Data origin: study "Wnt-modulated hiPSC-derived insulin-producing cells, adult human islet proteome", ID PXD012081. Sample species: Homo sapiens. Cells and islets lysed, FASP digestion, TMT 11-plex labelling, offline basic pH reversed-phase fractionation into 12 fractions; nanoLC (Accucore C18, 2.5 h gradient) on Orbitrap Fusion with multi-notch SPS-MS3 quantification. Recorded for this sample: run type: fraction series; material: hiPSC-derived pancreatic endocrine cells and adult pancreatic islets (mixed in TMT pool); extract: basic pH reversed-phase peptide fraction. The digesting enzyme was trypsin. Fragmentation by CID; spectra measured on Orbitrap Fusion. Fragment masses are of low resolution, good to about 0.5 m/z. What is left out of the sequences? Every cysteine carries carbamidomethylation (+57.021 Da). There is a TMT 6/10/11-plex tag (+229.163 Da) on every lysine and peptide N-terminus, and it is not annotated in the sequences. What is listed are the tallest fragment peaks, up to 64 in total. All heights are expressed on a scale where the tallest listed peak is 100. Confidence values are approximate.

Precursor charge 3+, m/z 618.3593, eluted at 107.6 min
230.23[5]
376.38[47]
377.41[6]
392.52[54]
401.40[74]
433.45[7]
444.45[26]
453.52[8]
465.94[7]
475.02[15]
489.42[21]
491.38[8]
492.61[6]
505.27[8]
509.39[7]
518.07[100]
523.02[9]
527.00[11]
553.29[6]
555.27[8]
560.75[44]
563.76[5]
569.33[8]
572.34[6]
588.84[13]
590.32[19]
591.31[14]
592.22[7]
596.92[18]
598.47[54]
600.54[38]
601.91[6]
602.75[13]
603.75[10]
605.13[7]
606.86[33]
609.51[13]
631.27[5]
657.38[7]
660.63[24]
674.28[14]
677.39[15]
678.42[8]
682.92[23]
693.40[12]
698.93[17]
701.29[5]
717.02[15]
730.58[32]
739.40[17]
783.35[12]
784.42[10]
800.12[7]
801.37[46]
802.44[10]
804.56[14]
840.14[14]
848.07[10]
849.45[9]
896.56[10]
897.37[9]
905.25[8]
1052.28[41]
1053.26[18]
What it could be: {"TVINFTM(+15.99)PNTIK": 0.99}
Formula: C78[13C]8H143N17[15N]2O23S | Precursor error: +1.4 ppm | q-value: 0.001
Ions assigned: y1 (376.38); y1 isotope (377.41); y5++ (401.40); b6-H2O++ (444.45); b6++ (453.52); y6-H2O++ (465.94); y6++ (475.02); y2 (489.42); b7-H2O++ (518.07); b7++ (527.00); y3-H2O (572.34); y3 (590.32); y8++ (598.47); b4 (657.38); b10++ (682.92); b11-H2O++ (730.58); b11++ (739.40); y5 (801.37); y5 isotope (802.44); b5 (804.56)